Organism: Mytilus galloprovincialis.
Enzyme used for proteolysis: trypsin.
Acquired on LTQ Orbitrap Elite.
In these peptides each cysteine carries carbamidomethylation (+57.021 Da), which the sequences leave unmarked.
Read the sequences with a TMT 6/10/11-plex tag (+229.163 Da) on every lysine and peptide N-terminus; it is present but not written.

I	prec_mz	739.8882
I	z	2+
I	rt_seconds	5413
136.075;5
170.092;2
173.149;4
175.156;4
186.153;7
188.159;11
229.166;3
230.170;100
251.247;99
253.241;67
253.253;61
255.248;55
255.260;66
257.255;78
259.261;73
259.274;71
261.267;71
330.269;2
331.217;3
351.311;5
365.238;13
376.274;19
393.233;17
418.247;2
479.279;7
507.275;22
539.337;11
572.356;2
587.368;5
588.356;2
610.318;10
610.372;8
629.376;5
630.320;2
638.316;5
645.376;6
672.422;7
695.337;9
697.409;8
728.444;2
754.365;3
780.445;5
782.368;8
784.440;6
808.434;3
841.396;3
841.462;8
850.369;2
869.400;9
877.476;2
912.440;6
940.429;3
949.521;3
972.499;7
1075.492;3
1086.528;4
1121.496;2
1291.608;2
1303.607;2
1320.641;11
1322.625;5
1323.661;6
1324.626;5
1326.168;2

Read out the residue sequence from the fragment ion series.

The precursor at m/z 739.8882 with charge 2+ has a neutral mass of 1477.762 Da.

The y-ion series, read from the C-terminus, with a start of 19.018 (water plus a proton):
y1 376.274: +357.256 = K(+229.16)
y2 539.337: +163.063 = Y
y3 610.372: +71.035 = A
y4 697.409: +87.037 = S
y5 784.440: +87.031 = S
y6 841.462: +57.022 = G
y7 972.499: +131.037 = M
From: last y ion; to: whole peptide (MH+); difference: 506.27 = a gap that could be N + Y, after taking off the terminal +229.16

For the b series, read from the N-terminus and start from a proton (1.007):
b1 393.233: +392.226 = Y with the terminal +229.16
b2 507.275: +114.042 = N
b3 638.316: +131.041 = M
b4 695.337: +57.021 = G
b5 782.368: +87.031 = S
b6 869.400: +87.032 = S
b7 940.429: +71.029 = A
The whole peptide (MH+ - H2O) lies 520.33 above the last b ion, matching a gap that could be K(+229.16) + Y

The matching peptide is YNMGSSAYK; 1477.764 Da is its calculated mass.

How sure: very strong, 99%
Fragment annotation: 136.075 = Y immonium, 230.170 = cleaved tag, 365.238 = a1, 376.274 = y1, 393.233 = b1, 479.279 = a2, 507.275 = b2, 539.337 = y2, 610.318 = a3, 610.372 = y3, 638.316 = b3, 695.337 = b4, 697.409 = y4, 782.368 = b5, 784.440 = y5, 841.462 = y6, 869.400 = b6, 912.440 = a7, 940.429 = b7, 972.499 = y7